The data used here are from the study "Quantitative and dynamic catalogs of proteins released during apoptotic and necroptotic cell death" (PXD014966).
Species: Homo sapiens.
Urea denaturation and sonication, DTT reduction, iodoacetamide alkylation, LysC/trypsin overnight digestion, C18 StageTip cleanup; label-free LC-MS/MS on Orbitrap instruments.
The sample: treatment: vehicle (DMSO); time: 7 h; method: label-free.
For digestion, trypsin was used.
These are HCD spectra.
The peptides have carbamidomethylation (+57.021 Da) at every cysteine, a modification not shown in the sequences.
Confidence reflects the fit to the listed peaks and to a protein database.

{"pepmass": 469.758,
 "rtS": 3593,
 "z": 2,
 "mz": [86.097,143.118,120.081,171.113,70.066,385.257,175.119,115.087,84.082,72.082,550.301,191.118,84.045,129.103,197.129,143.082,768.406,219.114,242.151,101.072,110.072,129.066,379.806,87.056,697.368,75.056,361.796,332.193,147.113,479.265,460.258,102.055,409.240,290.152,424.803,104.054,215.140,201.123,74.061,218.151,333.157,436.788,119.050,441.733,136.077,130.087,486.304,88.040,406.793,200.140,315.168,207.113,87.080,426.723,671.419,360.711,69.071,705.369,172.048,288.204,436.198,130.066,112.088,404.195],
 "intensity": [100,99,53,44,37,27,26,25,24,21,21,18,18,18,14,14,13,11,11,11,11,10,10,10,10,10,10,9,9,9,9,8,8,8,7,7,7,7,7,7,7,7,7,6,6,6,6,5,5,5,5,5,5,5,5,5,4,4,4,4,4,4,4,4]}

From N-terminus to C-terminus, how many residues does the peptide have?
It has 9 residues.

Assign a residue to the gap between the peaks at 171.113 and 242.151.
A gap of 71.038 fits alanine (A), residue mass 71.037.

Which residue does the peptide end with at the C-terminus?
Lysine (K)

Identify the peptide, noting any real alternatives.
GIAFAFNAK
Match confidence: very strong

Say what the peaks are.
{"147.11": "y1", "218.15": "y2", "332.19": "y3", "479.27": "y4", "550.30": "y5", "697.37": "y6", "768.41": "y7", "171.11": "b2", "242.15": "b3", "460.26": "b5", "129.10": "y1-H2O", "130.09": "y1-NH3", "200.14": "y2-H2O", "201.12": "y2-NH3", "315.17": "y3-NH3", "143.12": "a2", "191.12": "int(AF-CO)", "219.11": "int(AF)", "290.15": "int(AFA)", "333.16": "int(AFN)", "404.20": "int(AFNA)", "84.08": "imm(K-NH3)", "86.10": "imm(L/I)", "87.06": "imm(N)", "120.08": "imm(F)"}

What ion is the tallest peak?
m/z 86.097, ion imm(L/I), the immonium ion of leucine or isoleucine.

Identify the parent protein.
Exportin-7 (XPO7, Q9UIA9), residues 728 to 736.

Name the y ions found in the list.
y1, y2, y3, y4, y5, y6 and y7.

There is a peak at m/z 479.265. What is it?
Peak m/z 479.265 -> y4: the last 4 residues (FNAK), charge 1+.